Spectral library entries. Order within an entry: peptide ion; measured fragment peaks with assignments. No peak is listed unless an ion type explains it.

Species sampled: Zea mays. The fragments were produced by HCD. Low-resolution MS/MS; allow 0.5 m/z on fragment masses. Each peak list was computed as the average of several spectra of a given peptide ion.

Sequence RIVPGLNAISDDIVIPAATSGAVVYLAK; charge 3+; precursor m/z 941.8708
341.32 15 a3
369.31 52 b3
370.37 14 b3 isotope
411.48 20 b8++
494.42 13 y4
593.46 10 y5
624.72 26 y13++
626.63 22 b12++
636.53 8 b6
682.97 18 b13++
732.77 15 b14++
750.61 10 b7
820.64 15 y8
821.67 29 b8
822.64 10 b8 isotope
907.66 16 y9
917.64 12 b9-NH3
934.68 25 b9
935.67 11 b9 isotope
991.66 11 y10-NH3
1008.64 18 y10
1009.66 10 y10 isotope
1079.71 17 y11
1080.75 9 y11 isotope
1136.72 9 b11
1150.73 9 y12
1247.82 100 y13
1248.81 61 y13 isotope
1251.74 73 b12
1252.74 43 b12 isotope
1360.91 11 y14
1364.84 22 b13
1365.87 15 b13 isotope
1463.97 28 b14
1464.94 21 b14 isotope
1577.04 30 b15
1578.00 22 b15 isotope
Confidence in the match: 0.99

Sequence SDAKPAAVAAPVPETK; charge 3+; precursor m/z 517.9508
147.10 4 y1
175.00 4 a2
203.10 4 b2
248.16 27 y2
335.78 18 y6++
456.15 9 y9++ or y4-H2O
474.16 100 y4
475.13 31 y4 isotope
491.80 5 y10++
573.24 6 y5
641.20 39 b7
642.20 17 b7 isotope
670.25 43 y6
671.26 19 y6 isotope
740.29 31 b8
811.31 14 b9
812.33 16 y8
813.33 5 y8 isotope
Confidence in the match: 0.99

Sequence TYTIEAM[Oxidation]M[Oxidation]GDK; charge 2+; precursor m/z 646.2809
136.08 16 immonium Y
237.13 100 a2
265.06 26 b2
348.06 17 b3-H2O
366.07 10 b3
461.29 5 b4-H2O
466.11 8 y4
613.17 5 y5
684.23 12 y6
798.29 5 a7
813.24 19 y7
814.23 8 y7 isotope
926.32 11 y8
927.30 6 y8 isotope
1027.35 18 y9
1028.33 10 y9 isotope
Confidence in the match: 0.99